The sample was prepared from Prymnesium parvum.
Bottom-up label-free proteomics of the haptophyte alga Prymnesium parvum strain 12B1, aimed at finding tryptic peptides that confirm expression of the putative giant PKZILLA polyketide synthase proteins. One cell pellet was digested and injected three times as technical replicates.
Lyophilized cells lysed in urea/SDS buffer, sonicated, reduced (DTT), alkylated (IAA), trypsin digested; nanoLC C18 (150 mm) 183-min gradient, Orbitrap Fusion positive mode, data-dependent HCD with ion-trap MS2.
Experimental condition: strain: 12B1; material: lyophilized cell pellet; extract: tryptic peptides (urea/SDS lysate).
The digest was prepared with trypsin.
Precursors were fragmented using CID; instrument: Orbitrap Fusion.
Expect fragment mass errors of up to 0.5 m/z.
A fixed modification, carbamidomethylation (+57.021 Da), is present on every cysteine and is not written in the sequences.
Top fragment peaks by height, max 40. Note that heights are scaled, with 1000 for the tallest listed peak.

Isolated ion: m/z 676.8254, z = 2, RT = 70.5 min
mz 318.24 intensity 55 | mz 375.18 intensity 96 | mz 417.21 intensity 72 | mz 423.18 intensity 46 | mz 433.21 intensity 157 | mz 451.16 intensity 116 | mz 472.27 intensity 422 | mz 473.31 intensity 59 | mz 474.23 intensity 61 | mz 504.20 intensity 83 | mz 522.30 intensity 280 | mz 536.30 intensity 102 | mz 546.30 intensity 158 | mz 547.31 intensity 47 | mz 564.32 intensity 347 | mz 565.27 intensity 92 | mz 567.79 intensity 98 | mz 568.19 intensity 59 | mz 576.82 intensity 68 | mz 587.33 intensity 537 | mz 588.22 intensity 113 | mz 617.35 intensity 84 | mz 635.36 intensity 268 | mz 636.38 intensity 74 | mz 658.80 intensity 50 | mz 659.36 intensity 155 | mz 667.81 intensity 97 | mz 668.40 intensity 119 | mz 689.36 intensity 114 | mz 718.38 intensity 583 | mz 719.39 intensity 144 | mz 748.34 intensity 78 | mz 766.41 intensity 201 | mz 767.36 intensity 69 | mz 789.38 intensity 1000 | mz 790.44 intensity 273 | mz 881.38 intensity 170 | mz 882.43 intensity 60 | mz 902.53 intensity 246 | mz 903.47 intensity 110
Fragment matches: [(375.18, "y3 +AER"), (472.27, "y4 +P"), (587.33, "y5 +D"), (718.38, "y6 +M"), (789.38, "y7 +A"), (902.53, "y8 +I"), (576.82, "y10(2+) +SY"), (451.16, "b4"), (564.32, "b5 +I"), (635.36, "b6 +A"), (766.41, "b7 +M"), (881.38, "b8 +D"), (433.21, "b4-H2O"), (546.30, "b5-H2O"), (617.35, "b6-H2O"), (748.34, "b7-H2O"), (423.18, "a4"), (536.30, "a5"), (667.81, "precursor-H2O(2+)"), (473.31, "y4 iso1"), (565.27, "b5 iso1"), (588.22, "y5 iso1"), (636.38, "b6 iso1"), (719.39, "y6 iso1"), (767.36, "b7 iso1"), (790.44, "y7 iso1"), (882.43, "b8 iso1"), (903.47, "y8 iso1")]
Best hit: LSSYIAMDPAER
Match confidence: 99%
Calculated monoisotopic mass: 1351.6442 Da
Precursor error: -5.9 ppm
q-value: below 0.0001
Source protein: Thioredoxin domain-containing protein (AB1Y20_015587, A0AB34JY72)
Protein's organism: Prymnesium parvum
Observed mass: 1351.636 Da
Order taken from the database: L1-S2, S3-Y4, A10-R12